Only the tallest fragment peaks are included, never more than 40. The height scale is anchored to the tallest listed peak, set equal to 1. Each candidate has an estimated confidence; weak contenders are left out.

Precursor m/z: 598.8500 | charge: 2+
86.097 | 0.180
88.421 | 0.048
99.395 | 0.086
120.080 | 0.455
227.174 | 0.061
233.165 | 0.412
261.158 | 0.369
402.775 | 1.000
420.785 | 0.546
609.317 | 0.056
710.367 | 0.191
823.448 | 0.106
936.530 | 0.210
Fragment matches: [(120.080, "F immonium"), (233.165, "a_2"), (261.158, "b_2"), (936.530, "y_8"), (710.367, "y_6"), (86.097, "L/I immonium"), (823.448, "y_7"), (227.174, "LL internal"), (609.317, "y_5")]
Suggested sequence: FLLLTFSDLK, probability 0.90
Molecular formula: C59H93N11O15
Monoisotopic mass: 1195.6853 Da
Backbone bonds with an ion: 4 of 9
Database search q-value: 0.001
From protein: Ubiquitin-like modifier-activating enzyme ATG7 (LOC108704011, A0A8J1MYJ6)
Location: 138-147
Organism: Xenopus laevis
Precursor neutral mass: 1195.685 Da

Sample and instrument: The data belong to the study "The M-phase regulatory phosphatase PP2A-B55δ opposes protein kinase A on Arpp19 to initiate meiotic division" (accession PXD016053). The sample is from Xenopus laevis. Proteins were cut into peptides with trypsin. Acquisition was done on Q Exactive Plus.